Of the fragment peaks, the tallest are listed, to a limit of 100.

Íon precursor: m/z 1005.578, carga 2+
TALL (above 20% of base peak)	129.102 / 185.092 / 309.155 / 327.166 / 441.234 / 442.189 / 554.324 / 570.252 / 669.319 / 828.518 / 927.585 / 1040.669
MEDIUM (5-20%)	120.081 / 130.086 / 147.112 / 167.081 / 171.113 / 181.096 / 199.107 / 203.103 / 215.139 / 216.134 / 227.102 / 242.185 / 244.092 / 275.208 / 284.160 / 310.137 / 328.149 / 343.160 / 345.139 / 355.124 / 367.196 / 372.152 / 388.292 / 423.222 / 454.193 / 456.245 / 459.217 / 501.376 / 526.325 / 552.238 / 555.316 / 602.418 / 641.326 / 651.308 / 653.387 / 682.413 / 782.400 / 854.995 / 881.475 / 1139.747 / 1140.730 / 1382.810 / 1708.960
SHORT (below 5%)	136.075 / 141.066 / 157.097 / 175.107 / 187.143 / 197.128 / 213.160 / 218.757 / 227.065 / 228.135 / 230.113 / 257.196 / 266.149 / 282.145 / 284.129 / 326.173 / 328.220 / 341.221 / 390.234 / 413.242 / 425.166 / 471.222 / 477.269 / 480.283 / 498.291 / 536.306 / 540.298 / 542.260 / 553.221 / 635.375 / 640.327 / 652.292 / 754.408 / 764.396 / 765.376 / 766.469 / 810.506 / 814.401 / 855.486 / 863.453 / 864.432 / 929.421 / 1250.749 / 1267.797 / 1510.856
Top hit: TTVPTQDQVLVPETLLKK
Confidence: 99%
PTMs: none | Chemical formula: C90H156N22O29 | Calculated mass: 2009.1409 Da | Measured neutral mass: 2009.141 Da | Residues whose order the peaks leave open: P4-Q6, P12-E13
Marked peaks: y1 147.112, y2 275.208, y3 388.292, y4 501.376, y5 602.418, y7 828.518, y8 927.585, y9 1040.669, y10 1139.747, y11 1267.797, y12 1382.810, y15 1708.960, y15^2+ 854.995, b2 203.103, y1-18 129.102, y1-17 130.086, y2-18 257.196, y7-18 810.506, b2-18 185.092, b3-18 284.160, a2 175.107, int(PTQ-18) 309.155, int(PET-18) 310.137, int(PTQ) 327.166, int(PET) 328.149, int(TLL) 328.220, int(DQV) 343.160, int(TQD) 345.139, int(QDQ) 372.152, int(PETL) 441.234, int(PTQD) 442.189, int(DQVL) 456.245, int(QDQV) 471.222, int(PTQDQ) 570.252, int(PTQDQV) 669.319, int(PETLLK) 682.413

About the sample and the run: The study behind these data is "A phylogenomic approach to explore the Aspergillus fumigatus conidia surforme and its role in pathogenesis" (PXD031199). Protease: trypsin. Mass spectrometer used: Q Exactive HF.